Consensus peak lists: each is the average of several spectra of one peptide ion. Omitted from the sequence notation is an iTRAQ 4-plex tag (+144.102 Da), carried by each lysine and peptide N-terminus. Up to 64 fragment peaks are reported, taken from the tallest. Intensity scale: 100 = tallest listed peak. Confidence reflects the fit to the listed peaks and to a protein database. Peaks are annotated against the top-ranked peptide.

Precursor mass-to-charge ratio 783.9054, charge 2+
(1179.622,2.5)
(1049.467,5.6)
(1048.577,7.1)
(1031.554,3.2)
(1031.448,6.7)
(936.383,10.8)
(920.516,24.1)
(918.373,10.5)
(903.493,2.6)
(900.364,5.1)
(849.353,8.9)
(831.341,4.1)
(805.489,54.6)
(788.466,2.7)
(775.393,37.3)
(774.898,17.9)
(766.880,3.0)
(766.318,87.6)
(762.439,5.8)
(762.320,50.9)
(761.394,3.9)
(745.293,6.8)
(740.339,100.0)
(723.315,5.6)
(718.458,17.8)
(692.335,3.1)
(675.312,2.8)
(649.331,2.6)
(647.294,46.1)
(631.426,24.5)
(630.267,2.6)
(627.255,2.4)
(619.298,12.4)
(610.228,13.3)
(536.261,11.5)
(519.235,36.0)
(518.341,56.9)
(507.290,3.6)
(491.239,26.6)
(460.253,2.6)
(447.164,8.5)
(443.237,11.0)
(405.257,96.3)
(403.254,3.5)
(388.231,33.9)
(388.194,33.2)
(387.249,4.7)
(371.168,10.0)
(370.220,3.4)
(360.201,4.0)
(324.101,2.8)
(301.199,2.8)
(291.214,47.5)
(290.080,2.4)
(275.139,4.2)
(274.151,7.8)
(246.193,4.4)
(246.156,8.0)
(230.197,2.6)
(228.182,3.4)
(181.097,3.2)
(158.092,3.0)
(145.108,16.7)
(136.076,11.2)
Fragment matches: y1+ (291.214), y2+ (405.257), y3+ (518.341), y4+ (631.426), y5+ (718.458), y6+ (805.489), y7+ (920.516), y8+ (1048.577), y9+ (1179.622), b1+ (274.151), b2+ (388.194), b3+ (519.235), b4+ (647.294), b5+ (762.320), b6+ (849.353), b7+ (936.383), b8+ (1049.467), y2-H2O+ (387.249), y2-NH3+ (388.231), y6-NH3+ (788.466), y7-NH3+ (903.493), y8-NH3+ (1031.554), b2-NH3+ (371.168), b4-NH3+ (630.267), b5-NH3+ (745.293), b6-H2O+ (831.341), b7-H2O+ (918.373), a1+ (246.156), a2+ (360.201), a3+ (491.239), a4+ (619.298), parent-H2O++ (774.898), parent-NH3++ (775.393), whole tag (145.108)
Candidate sequences:
#1 ENMQDSSLINK - 0.99
Modified residues: only the fixed ones | Elemental formula: C59[13C]6H111N17[15N]2O23S | Calculated monoisotopic mass: 1565.7963 Da | Cleavages seen: 10 of 10

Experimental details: The sample under study is from Plasmodium falciparum. Fragmentation technique: HCD.